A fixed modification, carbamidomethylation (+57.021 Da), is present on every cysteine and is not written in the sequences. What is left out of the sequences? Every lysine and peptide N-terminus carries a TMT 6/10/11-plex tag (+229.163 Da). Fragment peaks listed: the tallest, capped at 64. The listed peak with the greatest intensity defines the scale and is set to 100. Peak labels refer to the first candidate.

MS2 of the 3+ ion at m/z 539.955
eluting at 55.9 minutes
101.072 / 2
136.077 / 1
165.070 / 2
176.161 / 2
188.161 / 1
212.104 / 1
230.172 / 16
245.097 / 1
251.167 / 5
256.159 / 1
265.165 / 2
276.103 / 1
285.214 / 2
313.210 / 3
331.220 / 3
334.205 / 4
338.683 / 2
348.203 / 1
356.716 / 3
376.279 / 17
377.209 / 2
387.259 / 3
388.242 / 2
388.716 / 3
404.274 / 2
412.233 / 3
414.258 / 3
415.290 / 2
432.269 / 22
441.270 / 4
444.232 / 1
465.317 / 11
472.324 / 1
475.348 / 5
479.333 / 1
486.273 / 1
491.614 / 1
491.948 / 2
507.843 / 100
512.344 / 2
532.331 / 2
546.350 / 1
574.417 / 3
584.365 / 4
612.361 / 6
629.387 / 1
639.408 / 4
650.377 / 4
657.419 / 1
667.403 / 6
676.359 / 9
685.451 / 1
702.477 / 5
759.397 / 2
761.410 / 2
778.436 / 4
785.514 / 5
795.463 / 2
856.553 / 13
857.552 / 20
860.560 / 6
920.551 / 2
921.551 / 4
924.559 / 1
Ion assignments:
y1 +K	376.279
y3 +QY	667.403
y3++	334.205
y4 +Q	795.463
b1 +T	331.220
b2 +T	432.269
b4 +PM[+15.9949]	676.359
y3-NH3	650.377
y4-NH3	778.436
b2-H2O	414.258
b4-CH4SO	612.361
b5-CH4SO	759.397
a2	404.274
immonium Q	101.072
immonium Y	136.077
cleaved tag	230.172
Proposed peptide: TTPM[+15.9949]M[+15.9949]QQYK (0.99)
Modified residues: oxidation on M4 and oxidation on M5 | Molecular formula: C64[13C]8H118N14[15N]2O21S2 | Organism: Desulfitobacterium hafniense | Observed mass: 1616.843 Da | Order not fixed by the main ion series: P3-M4, Q7-Y8

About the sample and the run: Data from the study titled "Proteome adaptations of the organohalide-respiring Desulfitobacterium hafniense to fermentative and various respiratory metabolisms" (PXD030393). The sample under study is from Desulfitobacterium hafniense DCB-2. Conditions of this sample: strain: DCB-2; material: cells; extract: OFF-Gel peptide fraction; fraction: 12. Protein cleavage by trypsin. Instrument and fragmentation method: Orbitrap Fusion Lumos, HCD.